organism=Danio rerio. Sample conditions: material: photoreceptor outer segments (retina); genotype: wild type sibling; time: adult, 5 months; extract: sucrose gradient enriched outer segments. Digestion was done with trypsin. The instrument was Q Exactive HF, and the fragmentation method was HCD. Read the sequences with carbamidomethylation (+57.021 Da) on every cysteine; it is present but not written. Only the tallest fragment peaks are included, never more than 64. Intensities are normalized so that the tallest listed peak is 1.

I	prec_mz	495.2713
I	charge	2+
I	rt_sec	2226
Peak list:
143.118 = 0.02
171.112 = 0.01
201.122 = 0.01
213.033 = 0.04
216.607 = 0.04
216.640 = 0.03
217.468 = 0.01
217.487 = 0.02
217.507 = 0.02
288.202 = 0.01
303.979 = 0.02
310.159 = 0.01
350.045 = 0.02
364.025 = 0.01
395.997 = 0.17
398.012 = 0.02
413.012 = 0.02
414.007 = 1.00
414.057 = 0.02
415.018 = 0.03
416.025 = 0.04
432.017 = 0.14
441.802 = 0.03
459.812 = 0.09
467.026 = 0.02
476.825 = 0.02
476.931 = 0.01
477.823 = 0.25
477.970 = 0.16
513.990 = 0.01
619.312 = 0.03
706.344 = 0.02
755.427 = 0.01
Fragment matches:
a2	143.118
b2	171.112
y5(2+)	310.159
y5	619.312
y6	706.344
y7-CH4SO	755.427
What it could be:
1. GIISPEM[Oxidation]VK: 90%
Modified residues: oxidation on M7 | Formula: C43H76N10O14S | Calculated mass: 988.5263 Da | Error: +1.7 ppm | Matched intensity: 4% | Bond coverage: 3 of 8